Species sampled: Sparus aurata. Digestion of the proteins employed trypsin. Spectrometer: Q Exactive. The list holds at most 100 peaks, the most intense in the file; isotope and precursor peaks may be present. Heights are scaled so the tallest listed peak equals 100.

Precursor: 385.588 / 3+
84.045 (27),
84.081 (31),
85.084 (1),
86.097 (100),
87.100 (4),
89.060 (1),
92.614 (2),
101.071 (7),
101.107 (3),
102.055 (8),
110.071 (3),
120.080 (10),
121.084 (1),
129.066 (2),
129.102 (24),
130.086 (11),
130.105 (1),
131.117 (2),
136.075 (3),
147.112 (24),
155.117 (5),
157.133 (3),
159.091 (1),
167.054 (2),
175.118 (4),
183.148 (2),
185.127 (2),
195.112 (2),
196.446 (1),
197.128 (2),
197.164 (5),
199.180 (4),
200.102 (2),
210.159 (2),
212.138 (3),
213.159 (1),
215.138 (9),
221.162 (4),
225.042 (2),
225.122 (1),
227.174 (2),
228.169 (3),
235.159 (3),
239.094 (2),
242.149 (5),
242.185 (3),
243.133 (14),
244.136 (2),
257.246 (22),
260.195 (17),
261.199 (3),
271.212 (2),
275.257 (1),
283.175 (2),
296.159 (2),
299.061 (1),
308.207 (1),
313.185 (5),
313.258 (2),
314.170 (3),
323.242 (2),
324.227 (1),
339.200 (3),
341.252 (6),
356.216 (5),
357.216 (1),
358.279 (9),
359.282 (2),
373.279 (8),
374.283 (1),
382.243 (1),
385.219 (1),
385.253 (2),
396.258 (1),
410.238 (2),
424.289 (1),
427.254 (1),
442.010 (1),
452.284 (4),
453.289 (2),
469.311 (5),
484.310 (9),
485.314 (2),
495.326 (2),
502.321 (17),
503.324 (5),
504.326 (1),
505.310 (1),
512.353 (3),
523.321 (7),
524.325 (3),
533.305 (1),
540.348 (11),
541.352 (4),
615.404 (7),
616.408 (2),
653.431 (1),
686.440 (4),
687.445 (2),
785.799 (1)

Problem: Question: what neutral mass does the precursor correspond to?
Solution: Neutral mass = 3 × (m/z − 1.00728) = 1153.742 Da.

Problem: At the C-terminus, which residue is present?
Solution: Lysine (K).

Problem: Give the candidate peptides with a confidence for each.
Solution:
  KVLQALELLK (firm)

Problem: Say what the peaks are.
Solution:
86.10	immonium L/I
84.08	immonium K-NH3
84.05	immonium E-H2O
147.11	y1
129.10	y1-H2O
502.32	y4
260.20	y2
243.13	LE internal
130.09	y1-NH3
540.35	b5
215.14	LE-CO internal
484.31	y4-H2O
102.06	immonium E
373.28	y3
615.40	y5
101.07	immonium Q
523.32	b5-NH3
341.25	b3
503.32	y4 M+1
469.31	b4
313.19	LQA internal
242.15	LQ internal
356.22	LEL internal
87.10	immonium L/I M+1
199.18	LL-CO internal
686.44	y6
452.28	b4-NH3
541.35	b5 M+1
157.13	AL-CO internal
101.11	a1
235.16	b4 2+
314.17	ALE internal
242.19	y2-H2O
524.33	b5-NH3 M+1
228.17	b2
512.35	a5
261.20	y2 M+1
185.13	AL internal
485.31	y4-H2O M+1
200.10	QA internal
210.16	b2-H2O
323.24	b3-H2O
616.41	y5 M+1
227.17	LL internal
244.14	LE internal M+1
687.45	y6 M+1
313.26	a3
453.29	b4-NH3 M+1
296.16	ALE-H2O internal
427.25	ALEL internal
374.28	y3 M+1
357.22	LEL internal M+1
225.12	LE-H2O internal
504.33	y4 M+2
85.08	immonium K-NH3 M+1
505.31	y9-NH3 2+
130.11	y1-H2O M+1
653.43	b6
308.21	y5 2+
213.16	VL internal
324.23	b3-NH3

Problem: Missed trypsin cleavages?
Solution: Yes, 1; the enzyme did not cut after K1.

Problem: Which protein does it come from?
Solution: Small ribosomal subunit protein eS19 (rps19, A0A671WK83), residues 102 to 111.

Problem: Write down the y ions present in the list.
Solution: y1, y2, y3, y4, y5 and y6.